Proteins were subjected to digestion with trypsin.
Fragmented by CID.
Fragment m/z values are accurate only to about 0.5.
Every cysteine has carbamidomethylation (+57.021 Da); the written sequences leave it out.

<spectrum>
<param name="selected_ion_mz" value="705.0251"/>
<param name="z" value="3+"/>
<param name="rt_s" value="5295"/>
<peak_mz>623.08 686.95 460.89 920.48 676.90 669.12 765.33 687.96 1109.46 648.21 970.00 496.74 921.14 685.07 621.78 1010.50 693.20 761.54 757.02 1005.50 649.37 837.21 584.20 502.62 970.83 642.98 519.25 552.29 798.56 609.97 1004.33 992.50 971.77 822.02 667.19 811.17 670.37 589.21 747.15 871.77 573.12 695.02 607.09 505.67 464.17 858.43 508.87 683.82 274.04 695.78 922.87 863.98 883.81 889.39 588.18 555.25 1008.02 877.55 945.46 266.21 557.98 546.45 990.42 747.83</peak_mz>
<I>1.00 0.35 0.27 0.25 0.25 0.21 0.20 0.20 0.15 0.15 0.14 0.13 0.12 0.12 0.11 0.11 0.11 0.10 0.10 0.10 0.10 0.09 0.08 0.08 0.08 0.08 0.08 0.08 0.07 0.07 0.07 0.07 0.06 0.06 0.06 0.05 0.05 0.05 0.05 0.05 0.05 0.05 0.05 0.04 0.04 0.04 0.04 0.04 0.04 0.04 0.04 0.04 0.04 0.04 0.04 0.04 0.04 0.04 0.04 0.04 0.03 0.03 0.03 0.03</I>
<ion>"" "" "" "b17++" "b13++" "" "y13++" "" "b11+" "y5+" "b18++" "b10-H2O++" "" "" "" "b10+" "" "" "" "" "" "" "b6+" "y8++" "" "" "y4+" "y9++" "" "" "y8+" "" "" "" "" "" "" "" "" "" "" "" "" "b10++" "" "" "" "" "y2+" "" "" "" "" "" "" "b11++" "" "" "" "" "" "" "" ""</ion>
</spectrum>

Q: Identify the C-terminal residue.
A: R, that is, arginine.

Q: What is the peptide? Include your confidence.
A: VAVEGQPESIVQDIENMVR - 99%